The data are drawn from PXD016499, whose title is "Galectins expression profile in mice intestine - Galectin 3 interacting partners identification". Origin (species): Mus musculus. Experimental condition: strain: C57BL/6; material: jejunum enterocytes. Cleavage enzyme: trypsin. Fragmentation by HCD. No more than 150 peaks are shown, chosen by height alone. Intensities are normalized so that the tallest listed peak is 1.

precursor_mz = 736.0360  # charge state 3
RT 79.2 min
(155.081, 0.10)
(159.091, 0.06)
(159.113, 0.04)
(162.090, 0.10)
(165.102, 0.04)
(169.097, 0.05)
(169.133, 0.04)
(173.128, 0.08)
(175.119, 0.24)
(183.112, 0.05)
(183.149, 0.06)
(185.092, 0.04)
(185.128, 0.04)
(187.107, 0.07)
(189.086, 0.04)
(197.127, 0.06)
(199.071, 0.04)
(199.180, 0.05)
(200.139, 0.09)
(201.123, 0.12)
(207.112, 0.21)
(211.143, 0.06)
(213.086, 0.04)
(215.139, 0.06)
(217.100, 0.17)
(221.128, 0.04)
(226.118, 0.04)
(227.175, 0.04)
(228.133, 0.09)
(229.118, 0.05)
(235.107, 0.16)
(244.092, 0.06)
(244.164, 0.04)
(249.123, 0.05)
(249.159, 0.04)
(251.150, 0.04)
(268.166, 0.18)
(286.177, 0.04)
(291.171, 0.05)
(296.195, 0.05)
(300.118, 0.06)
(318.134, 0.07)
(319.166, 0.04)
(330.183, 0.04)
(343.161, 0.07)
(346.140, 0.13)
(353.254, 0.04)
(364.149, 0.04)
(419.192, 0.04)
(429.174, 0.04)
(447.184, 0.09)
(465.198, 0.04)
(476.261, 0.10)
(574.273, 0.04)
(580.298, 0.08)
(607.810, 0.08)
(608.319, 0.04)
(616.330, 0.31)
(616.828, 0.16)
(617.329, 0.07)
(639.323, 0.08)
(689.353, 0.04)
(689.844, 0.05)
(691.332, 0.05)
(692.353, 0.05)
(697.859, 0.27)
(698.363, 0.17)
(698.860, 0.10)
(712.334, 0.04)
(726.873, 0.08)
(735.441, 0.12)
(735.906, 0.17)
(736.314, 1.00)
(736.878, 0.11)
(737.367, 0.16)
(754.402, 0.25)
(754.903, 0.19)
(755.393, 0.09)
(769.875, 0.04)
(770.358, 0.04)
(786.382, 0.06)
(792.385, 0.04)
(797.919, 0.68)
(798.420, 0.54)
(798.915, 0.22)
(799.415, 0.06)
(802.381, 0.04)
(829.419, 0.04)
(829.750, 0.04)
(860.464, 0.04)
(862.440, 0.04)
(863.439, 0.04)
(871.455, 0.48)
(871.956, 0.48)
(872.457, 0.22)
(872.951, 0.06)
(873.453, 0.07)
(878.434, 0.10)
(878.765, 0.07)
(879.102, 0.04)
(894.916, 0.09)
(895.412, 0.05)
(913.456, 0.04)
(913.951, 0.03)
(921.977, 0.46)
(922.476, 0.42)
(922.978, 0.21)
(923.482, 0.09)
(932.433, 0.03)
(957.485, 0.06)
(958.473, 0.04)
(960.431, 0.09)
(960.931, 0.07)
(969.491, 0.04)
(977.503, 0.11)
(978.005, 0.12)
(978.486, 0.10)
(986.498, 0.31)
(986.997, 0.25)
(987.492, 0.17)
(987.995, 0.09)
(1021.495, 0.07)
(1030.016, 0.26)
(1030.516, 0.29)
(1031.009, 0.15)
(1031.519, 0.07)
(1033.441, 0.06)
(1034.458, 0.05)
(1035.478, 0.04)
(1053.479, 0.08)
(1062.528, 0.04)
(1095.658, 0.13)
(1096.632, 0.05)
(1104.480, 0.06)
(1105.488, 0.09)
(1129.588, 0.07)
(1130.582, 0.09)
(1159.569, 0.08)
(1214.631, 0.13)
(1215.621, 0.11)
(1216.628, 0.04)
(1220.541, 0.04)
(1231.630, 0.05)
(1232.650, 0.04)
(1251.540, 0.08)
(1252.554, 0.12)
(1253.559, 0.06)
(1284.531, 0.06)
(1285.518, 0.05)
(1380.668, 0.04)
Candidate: FSETFSLYPQFMFHLRR, probability 0.99
Formula: C105H148N26O25S | Monoisotopic mass: 2205.0830 Da | Error: +1.5 ppm | Matched intensity: 55% | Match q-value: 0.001 | Source protein: Protein transport protein Sec23A (Sec23a, Q01405) | Residues: 570-586 | Organism: Mus musculus
Annotation:
175.12  y1 +R
616.33  y9++
697.86  y10++ +Y
754.40  y11++ +L
797.92  y12++ +S
871.46  y13++ +F
921.98  y14++ +T
986.50  y15++ +E
1030.02  y16++ +S
235.11  b2 +FS
364.15  b3 +E
465.20  b4 +T
1214.63  y9-NH3
607.81  y9-NH3++
689.35  y10-NH3++
862.44  y13-H2O++
913.46  y14-NH3++
1021.50  y16-NH3++
217.10  b2-H2O
346.14  b3-H2O
447.18  b4-H2O
207.11  a2
173.13  int(SL-CO)
183.11  int(SL-H2O)
201.12  int(SL)
221.13  int(TF-CO)
226.12  int(PQ)
249.12  int(TF)
251.15  int(HL)
616.83  y9++ M+1
617.33  y9++ M+2
698.36  y10++ M+1
698.86  y10++ M+2
754.90  y11++ M+1
798.42  y12++ M+1
798.92  y12++ M+2
799.42  y12++ M+3
871.96  y13++ M+1
872.46  y13++ M+2
872.95  y13++ M+3
913.95  y14-NH3++ M+1
922.48  y14++ M+1
922.98  y14++ M+2
923.48  y14++ M+3
987.00  y15++ M+1
987.49  y15++ M+2
988.00  y15++ M+3
1030.52  y16++ M+1
1031.01  y16++ M+2
1031.52  y16++ M+3